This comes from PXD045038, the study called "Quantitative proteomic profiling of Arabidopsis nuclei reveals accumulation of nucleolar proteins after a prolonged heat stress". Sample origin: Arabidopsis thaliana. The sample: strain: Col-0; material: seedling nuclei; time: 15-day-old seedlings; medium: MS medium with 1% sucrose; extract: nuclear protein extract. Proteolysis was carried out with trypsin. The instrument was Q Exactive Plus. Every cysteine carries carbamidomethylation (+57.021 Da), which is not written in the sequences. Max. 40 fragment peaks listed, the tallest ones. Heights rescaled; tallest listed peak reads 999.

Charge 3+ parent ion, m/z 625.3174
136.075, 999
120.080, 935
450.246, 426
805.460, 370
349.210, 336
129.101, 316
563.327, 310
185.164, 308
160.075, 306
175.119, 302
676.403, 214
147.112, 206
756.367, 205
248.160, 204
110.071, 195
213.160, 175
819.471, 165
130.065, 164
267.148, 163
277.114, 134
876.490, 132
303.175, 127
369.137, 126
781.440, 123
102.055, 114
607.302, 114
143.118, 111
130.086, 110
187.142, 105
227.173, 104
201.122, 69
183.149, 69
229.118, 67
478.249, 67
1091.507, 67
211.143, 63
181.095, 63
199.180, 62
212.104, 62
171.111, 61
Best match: IVEDYTNYAELLFQR
Confidence in the match: confident
Mods: none
Calculated mass: 1872.9258 Da
Share of listed intensity explained: 57%
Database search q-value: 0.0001
Ion assignments: [(102.055, "immonium E"), (120.080, "immonium F"), (136.075, "immonium Y"), (175.119, "y1+"), (185.164, "a2+"), (199.180, "internal-LL-CO"), (201.122, "internal-VE-CO"), (213.160, "b2+"), (227.173, "internal-LL"), (229.118, "internal-VE"), (303.175, "y2+"), (450.246, "y3+"), (563.327, "y4+"), (676.403, "y5+"), (805.460, "y6+"), (876.490, "y7+")]